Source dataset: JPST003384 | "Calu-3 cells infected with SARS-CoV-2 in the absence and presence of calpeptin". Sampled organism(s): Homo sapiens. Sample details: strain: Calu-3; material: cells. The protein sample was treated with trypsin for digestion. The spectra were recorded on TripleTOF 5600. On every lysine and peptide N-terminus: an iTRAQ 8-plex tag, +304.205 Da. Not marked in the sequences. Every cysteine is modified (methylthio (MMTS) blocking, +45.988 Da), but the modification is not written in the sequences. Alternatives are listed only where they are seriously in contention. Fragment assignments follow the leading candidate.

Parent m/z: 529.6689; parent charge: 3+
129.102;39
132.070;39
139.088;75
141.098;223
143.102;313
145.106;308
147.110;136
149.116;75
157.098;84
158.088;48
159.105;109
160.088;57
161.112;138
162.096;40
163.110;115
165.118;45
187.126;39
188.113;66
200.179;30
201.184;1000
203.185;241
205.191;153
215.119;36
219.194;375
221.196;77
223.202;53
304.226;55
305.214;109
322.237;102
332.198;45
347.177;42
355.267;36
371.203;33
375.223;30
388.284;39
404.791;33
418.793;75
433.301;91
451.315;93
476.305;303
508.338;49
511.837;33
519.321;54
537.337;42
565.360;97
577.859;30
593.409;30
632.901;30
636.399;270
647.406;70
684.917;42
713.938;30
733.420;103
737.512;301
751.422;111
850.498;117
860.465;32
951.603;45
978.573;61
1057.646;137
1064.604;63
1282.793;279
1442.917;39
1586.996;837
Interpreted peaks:
whole tag: 305.21
b2++: 418.79
y1: 451.32
b3++: 476.31
y2: 508.34
y3: 565.36
y4: 636.40
y5-H2O: 733.42
b1: 737.51
y5: 751.42
y6: 850.50
b3: 951.60
parent: 1587.00
Call: KVDAGGK (prob. 0.99)
PTMs: only the fixed ones; Bond coverage: 6 of 6; From protein: Large ribosomal subunit protein eL6 (RPL6, Q02878); Protein's organism: Homo sapiens; Measured neutral mass: 1585.985 Da; Residues whose order the peaks leave open: none